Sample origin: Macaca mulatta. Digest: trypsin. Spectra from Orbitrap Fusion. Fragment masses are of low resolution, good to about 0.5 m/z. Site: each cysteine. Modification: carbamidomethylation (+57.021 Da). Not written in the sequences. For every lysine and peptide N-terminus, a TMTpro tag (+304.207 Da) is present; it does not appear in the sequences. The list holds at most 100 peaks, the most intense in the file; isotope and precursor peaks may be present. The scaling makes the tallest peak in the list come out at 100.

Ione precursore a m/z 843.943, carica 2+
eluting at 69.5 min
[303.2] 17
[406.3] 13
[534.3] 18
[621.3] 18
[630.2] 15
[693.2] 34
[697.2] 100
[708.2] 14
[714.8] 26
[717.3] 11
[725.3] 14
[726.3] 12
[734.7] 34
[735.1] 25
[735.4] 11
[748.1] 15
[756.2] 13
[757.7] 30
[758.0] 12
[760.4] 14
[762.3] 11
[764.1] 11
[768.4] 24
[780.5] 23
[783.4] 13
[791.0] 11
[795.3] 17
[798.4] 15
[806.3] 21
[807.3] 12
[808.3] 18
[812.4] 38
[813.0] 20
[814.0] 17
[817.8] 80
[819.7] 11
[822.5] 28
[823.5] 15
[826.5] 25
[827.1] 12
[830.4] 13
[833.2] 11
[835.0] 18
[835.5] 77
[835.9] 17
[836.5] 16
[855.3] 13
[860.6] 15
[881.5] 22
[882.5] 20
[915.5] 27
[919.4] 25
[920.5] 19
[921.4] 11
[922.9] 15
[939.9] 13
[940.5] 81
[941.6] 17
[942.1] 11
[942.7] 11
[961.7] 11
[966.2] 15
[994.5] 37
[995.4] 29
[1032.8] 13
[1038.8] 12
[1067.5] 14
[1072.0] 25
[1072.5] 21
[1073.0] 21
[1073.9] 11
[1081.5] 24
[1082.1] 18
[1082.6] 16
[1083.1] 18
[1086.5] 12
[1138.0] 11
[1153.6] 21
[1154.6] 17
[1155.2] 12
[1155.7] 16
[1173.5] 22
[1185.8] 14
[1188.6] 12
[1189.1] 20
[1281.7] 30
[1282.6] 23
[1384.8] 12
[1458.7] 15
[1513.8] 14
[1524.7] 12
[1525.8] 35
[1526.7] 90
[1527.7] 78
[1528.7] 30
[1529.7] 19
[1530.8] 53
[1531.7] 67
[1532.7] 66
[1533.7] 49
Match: TQSFLICTEGAR
Estimated probability: 0.90
Modified residues: only the fixed ones
Molecular formula: C66[13C]7H120N18[15N]2O23S
Calculated monoisotopic mass: 1685.8731 Da
Bonds covered: 7 of 11
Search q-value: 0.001
Taxon: Macaca mulatta
Neutral mass: 1685.871 Da
Explained peaks: 303.2 [y3 +GAR] | 693.2 [y6 +CTE] | 806.3 [y7 +I] | 919.4 [y8 +L] | 1153.6 [y10 +SF] | 1281.7 [y11 +Q] | 406.3 [b1 +T] | 534.3 [b2 +Q] | 621.3 [b3 +S] | 768.4 [b4 +F] | 881.5 [b5 +L] | 994.5 [b6 +I] | 1384.8 [b9 +CTE] | 835.0 [prec-H2O 2+] | 807.3 [y7 isotope] | 995.4 [b6 isotope] | 1282.6 [y11 isotope]